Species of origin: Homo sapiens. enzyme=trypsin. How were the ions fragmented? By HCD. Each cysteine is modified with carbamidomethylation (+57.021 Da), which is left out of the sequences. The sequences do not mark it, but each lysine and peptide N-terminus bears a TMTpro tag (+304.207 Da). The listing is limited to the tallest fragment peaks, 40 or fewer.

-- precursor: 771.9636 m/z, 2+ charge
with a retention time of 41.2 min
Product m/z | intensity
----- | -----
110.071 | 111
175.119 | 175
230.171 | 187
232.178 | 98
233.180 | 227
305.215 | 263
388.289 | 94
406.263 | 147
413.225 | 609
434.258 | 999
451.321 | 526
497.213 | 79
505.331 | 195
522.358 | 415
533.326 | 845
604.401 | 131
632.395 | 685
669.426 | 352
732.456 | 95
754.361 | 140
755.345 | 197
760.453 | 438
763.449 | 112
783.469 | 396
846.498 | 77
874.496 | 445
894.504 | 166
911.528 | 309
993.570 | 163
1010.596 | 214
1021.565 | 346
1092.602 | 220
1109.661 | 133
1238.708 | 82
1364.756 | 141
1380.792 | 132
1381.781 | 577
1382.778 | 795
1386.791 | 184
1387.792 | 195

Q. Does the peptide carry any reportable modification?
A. No, none.

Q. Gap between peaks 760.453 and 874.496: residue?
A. For a gap of 114.043, the match is asparagine (N), with residue mass 114.043.

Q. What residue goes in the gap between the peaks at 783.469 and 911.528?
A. A gap of 128.059 fits glutamine (Q), residue mass 128.059.

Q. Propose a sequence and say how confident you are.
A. {"EVVQNFAK": 0.99}

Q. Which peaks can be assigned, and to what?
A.
mz,ion
451.321,y1+ +K
522.358,y2+ +A
669.426,y3+ +F
783.469,y4+ +N
911.528,y5+ +Q
1010.596,y6+ +V
1109.661,y7+ +V
434.258,b1+ +E
533.326,b2+ +V
632.395,b3+ +V
760.453,b4+ +Q
874.496,b5+ +N
1021.565,b6+ +F
1092.602,b7+ +A
894.504,y5-NH3+
993.570,y6-NH3+
406.263,a1+
505.331,a2+
604.401,a3+
732.456,a4+
846.498,a5+
763.449,parent-NH3++
305.215,whole tag

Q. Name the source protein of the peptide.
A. Coactosin-like protein (COTL1, Q14019), residues 103 to 110.

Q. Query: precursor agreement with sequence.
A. Theory gives m/z 771.9604; the error is then +4.1 ppm.